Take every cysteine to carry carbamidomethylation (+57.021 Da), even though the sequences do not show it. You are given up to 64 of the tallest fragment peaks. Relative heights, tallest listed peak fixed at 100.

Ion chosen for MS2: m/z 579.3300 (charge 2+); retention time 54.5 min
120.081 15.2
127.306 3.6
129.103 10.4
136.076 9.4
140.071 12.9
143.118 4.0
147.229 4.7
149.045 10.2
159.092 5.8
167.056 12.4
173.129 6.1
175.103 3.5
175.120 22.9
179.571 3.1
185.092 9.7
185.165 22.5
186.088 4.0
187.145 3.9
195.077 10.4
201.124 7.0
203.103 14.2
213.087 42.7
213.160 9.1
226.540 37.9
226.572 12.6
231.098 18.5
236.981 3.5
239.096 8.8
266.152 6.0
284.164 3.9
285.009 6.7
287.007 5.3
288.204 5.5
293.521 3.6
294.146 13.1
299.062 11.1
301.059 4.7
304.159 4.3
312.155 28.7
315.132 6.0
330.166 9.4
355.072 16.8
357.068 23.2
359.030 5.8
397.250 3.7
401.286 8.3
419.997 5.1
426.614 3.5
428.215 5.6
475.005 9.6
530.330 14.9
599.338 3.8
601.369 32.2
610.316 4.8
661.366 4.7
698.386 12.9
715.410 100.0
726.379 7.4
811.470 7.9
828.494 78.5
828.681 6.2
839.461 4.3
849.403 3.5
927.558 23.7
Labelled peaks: y6 (715.41) | y7 (828.49) | b2-H2O (213.09) | y5 (601.37) | b3-H2O (312.16) | y8 (927.56) | y1 (175.12) | int. VI-CO (185.17) | b2 (231.10) | y4 (530.33) | a2 (203.10) | y6-NH3 (698.39) | b3 (330.17) | int. VI (213.16) | y3 (401.29) | y7-NH3 (811.47) | int. TV (201.12) | int. TV-CO (173.13) | int. NAE (315.13) | int. INAE (428.22) | y2 (288.20) | b6-H2O (610.32) | int. NA (186.09)
Ranking:
* ETVINAELIR, probability 99%
Calculated mass: 1156.6452 Da
Error: +0.2 ppm
Intensity explained: 59%
Bond coverage: 8 of 9
Protein: TATA-binding protein interacting (TIP20) domain-containing protein (FOMPIDRAFT_1061571, S8FI96)

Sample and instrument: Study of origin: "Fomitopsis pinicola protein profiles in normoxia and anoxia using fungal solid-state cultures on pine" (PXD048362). Taxon: Fomitopsis pinicola. Proteolytic enzyme: trypsin. Analysis was carried out on Orbitrap Exploris 480.